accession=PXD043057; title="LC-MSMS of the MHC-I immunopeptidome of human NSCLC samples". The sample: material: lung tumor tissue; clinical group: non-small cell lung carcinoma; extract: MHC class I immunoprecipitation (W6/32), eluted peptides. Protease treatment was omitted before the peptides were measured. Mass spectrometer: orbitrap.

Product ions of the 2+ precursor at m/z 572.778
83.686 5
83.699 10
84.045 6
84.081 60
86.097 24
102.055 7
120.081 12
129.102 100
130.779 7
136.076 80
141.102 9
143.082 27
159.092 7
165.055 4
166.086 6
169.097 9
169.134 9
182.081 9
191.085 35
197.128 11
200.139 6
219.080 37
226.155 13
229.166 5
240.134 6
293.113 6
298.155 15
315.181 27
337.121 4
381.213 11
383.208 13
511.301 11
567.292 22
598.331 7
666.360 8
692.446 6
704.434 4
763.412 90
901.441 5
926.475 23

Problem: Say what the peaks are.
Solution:
166.086 y1 +F
381.213 y3 +KS
567.292 y4 +W
666.360 y5 +V
763.412 y6 +P
926.475 y7 +Y
219.080 b2 +SM
191.085 a2
169.134 int(PV-CO)
197.128 int(PV)
315.181 int(WK)
383.208 int(PVW)
511.301 int(PVWK)
598.331 int(PVWKS)
84.081 K-NH3 immonium
120.081 F immonium
136.076 Y immonium
159.092 W immonium

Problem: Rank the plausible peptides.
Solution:
* SMYPVWKSF | firm

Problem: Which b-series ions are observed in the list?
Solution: b2.